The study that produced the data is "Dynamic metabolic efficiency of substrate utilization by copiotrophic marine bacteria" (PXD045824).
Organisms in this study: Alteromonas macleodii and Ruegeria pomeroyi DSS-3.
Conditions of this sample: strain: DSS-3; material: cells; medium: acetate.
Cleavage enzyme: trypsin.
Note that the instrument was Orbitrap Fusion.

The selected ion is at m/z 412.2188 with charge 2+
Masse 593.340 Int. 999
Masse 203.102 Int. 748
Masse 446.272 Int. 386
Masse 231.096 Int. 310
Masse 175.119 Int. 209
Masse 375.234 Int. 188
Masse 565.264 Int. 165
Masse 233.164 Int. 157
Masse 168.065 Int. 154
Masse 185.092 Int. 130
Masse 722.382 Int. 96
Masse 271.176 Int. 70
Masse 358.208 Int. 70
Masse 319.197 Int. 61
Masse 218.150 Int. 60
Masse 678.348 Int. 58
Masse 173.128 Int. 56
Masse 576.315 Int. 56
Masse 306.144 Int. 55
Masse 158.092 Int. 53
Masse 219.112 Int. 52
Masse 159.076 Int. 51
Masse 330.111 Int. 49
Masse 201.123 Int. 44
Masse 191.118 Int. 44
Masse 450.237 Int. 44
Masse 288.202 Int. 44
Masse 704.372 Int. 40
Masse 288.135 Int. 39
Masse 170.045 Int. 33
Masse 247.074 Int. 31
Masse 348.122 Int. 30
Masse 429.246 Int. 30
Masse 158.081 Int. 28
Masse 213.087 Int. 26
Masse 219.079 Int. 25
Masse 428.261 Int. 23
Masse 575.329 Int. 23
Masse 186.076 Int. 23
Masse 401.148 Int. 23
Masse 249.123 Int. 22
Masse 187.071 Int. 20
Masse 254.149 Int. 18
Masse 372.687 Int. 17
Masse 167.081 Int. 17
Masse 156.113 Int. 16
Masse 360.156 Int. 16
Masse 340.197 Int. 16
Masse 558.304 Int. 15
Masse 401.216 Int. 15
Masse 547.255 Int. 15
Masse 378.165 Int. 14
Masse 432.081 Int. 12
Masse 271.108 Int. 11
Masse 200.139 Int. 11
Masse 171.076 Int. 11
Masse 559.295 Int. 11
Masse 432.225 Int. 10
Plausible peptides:
* TEFASLR (0.99)
Modifications: none; Molecular formula: C36H58N10O12; Monoisotopic mass: 822.4236 Da; Mass error: -0.6 ppm; Cleavages seen: 6 of 6; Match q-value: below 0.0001; Measured neutral mass: 822.423 Da
Fragment ions:
ion	m/z
y1	175.12
y2	288.20
y3	375.23
y4	446.27
y5	593.34
y6	722.38
b2	231.10
b3	378.17
y1-NH3	158.09
y2-NH3	271.18
y3-NH3	358.21
y4-H2O	428.26
y4-NH3	429.25
y5-H2O	575.33
y5-NH3	576.32
y6-H2O	704.37
b2-H2O	213.09
b3-H2O	360.16
a2	203.10
internal-AS	159.08
internal-SL-CO	173.13
internal-FA-CO	191.12
internal-SL	201.12
internal-FA	219.11
internal-FAS-H2O	288.14
internal-FAS	306.14